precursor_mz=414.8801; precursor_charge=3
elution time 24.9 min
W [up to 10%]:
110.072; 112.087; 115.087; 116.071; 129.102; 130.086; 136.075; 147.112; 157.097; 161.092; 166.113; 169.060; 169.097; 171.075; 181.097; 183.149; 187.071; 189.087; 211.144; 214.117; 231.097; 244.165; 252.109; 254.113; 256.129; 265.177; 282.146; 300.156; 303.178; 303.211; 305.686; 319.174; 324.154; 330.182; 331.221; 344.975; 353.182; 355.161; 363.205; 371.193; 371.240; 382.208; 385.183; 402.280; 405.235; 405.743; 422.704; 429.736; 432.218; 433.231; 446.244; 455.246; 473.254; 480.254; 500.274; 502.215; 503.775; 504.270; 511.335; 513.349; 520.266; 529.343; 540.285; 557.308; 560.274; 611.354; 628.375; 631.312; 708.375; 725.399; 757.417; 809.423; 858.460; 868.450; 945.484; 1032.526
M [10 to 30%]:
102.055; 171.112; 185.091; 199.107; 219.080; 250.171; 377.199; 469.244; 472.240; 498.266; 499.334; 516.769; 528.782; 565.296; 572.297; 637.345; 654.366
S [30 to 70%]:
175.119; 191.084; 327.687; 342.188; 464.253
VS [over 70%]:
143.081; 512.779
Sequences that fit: {"SMPTTAPPERR": "almost certain"}
Precursor error: -0.1 ppm
Species: Marchantia polymorpha
Stretches of unproven order: S1-M2, P8-E9
Peak annotations:
- 102.055: imm. E
- 112.087: imm. R-NH3
- 166.113: y2++
- 175.119: y1+
- 191.084: a2+
- 219.080: b2+
- 282.146: internal PTT-H2O
- 300.156: internal PTT
- 319.174: y5-NH3++
- 324.154: internal PPE
- 327.687: y5++
- 331.221: y2+
- 342.188: y9+++
- 363.205: y6++
- 371.193: internal PTTA
- 455.246: y8-H2O++
- 464.253: y8++
- 480.254: internal PPER
- 503.775: y9-H2O++
- 504.270: y9-NH3++
- 512.779: y9++
- 540.285: y4-NH3+
- 557.308: y4+
- 565.296: internal PTTAPP
- 637.345: y5-NH3+
- 654.366: y5+
- 708.375: y6-NH3+
- 725.399: y6+
- 809.423: y7-NH3+

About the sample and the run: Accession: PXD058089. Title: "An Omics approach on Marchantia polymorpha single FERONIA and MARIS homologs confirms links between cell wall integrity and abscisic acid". The material is from Marchantia polymorpha. Peptides were generated by digestion with trypsin. Acquired on Q Exactive Plus with HCD.